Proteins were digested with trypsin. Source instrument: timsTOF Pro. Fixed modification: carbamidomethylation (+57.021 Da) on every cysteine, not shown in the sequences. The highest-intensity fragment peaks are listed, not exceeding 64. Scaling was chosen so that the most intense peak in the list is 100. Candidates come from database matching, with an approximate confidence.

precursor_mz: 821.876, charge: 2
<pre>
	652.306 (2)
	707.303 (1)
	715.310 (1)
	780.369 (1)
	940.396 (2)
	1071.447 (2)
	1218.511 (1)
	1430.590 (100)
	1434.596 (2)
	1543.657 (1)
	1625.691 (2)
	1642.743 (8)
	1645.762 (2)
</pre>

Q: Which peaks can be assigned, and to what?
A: y6 = 652.306; y7 +Q = 780.369; y8 +C = 940.396; y9 +M = 1071.447; y10 +F = 1218.511; y12 +PN[Deamidated] = 1430.590; y13 +I = 1543.657; p = 1642.743

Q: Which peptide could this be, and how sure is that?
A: VIPN[Deamidated]FMCQGGDFTR [95%]

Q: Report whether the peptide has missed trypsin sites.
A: No missed cleavages.